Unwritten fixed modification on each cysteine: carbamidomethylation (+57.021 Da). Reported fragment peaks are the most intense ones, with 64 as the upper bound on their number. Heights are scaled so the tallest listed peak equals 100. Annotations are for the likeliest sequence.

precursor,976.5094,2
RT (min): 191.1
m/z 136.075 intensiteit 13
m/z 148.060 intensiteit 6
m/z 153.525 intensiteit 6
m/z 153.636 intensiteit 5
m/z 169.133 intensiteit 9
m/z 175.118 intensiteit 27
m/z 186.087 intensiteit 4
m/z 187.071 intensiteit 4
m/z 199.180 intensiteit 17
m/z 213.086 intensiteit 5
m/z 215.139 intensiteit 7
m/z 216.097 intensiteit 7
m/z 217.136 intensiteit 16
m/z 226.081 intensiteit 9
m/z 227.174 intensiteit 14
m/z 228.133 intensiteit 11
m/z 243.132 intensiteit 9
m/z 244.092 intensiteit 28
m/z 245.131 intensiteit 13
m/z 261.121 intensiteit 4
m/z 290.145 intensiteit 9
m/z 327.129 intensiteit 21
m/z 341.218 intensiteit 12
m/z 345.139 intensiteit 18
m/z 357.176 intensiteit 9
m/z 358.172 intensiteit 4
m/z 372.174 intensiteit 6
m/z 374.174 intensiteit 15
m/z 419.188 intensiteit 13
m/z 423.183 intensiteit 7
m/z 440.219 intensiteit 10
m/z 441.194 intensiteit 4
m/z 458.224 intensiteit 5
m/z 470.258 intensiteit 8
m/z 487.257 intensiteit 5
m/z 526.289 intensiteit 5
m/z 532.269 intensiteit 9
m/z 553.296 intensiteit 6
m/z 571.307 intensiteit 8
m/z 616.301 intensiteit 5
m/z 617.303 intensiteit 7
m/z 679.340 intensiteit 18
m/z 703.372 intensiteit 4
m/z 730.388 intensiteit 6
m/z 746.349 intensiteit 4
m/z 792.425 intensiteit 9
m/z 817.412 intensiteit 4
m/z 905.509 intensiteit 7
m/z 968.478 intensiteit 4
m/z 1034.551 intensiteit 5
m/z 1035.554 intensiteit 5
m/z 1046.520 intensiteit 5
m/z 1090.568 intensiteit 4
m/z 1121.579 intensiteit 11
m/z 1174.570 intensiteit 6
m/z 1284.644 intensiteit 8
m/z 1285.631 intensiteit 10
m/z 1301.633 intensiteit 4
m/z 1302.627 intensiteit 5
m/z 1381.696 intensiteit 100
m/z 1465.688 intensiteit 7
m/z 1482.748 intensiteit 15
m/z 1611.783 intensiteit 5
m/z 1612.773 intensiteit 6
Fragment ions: 175.118 = y1, 290.145 = y2, 419.188 = y3, 532.269 = y4, 679.340 = y5, 792.425 = y6, 905.509 = y7, 1034.551 = y8, 1121.579 = y9, 1284.644 = y10, 1381.696 = y11, 1482.748 = y12, 1611.783 = y13, 227.174 = b2, 341.218 = b3, 470.258 = b4, 571.307 = b5, 553.296 = b5-H2O, 199.180 = a2, 215.139 = int. EI-CO, 216.097 = int. NE-CO, 226.081 = int. NE-H2O, 228.133 = int. LN, 243.132 = int. EI, 244.092 = int. NE, 261.121 = int. PY, 327.129 = int. NET-H2O, 345.139 = int. NET, 357.176 = int. LNE, 458.224 = int. LNET, 136.075 = imm Y, 1035.554 = y8 M+1, 1612.773 = y13 M+1
Suggested sequence: LLNETPYSEIIFIEDR
Assignment confidence: fairly confident, 90%
Calculated monoisotopic mass: 1950.9939 Da | Precursor mass error: +5.3 ppm | Share of listed intensity explained: 69% | Backbone bonds with an ion: 14 of 15 | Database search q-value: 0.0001 | Neutral mass: 1951.004 Da

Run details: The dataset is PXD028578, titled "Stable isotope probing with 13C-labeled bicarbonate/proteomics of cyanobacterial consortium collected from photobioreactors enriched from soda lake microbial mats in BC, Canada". The sample: organism: cyanobacterial consortium (Candidatus Phormidium alkaliphilum with heterotrophic bacteria); material: cell pellet; treatment: 13C-bicarbonate (2% 13C); setting: stirred photobioreactor, 16:8 h light:dark. Protein cleavage by trypsin. These are HCD spectra acquired on Q Exactive.